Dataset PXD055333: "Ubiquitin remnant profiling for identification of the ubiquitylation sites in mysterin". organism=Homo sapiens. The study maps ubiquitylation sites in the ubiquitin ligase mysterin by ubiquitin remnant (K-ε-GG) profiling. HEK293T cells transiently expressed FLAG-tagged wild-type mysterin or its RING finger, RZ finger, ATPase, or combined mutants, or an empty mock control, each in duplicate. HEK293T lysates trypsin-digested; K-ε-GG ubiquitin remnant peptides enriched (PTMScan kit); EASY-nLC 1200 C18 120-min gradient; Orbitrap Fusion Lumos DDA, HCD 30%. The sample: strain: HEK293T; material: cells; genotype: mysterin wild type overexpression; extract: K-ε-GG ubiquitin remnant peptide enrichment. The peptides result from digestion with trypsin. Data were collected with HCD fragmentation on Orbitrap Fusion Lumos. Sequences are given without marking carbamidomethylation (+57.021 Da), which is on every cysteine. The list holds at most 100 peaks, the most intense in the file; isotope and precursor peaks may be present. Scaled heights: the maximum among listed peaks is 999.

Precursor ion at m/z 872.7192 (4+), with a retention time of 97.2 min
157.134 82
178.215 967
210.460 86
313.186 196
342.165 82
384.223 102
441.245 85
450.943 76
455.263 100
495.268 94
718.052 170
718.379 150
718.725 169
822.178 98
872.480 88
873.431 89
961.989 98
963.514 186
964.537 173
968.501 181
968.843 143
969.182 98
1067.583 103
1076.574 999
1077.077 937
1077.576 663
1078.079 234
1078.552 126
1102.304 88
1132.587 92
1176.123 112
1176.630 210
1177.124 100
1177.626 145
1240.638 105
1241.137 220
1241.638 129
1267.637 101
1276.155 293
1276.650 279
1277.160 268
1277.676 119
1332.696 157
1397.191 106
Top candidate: ALQAAIQQLAEAQPEATAK(+114.04)NLLHSLQSSGIGSK (0.90)
Chemical formula: C149H251N45O51; Theoretical neutral mass: 3486.8431 Da; Backbone bonds with an ion: 9 of 32; Source protein: Stalled ribosome sensor GCN1 (GCN1, Q92616); Taxon: Homo sapiens; Order taken from the database: A1-Q3, I6-Q8, A12-Q13, P14-H23, S24-K33
Fragment annotation: {"157.134": "a2", "313.186": "b3", "384.223": "b4", "441.245": "internal-AIQQ", "455.263": "b5", "718.052": "y20+++", "963.514": "y10", "1067.583": "y20-H2O++", "1076.574": "y20++", "1077.077": "y20++ isotope", "1077.576": "y20++ 2nd isotope", "1078.079": "y20++ 3rd isotope", "1176.123": "y22++", "1176.630": "y22++ isotope", "1177.124": "y22++ 2nd isotope", "1177.626": "y22++ 3rd isotope", "1240.638": "y23++", "1241.137": "y23++ isotope", "1241.638": "y23++ 2nd isotope", "1267.637": "y24-NH3++", "1276.155": "y24++", "1276.650": "y24++ isotope", "1277.160": "y24++ 2nd isotope", "1332.696": "y25++"}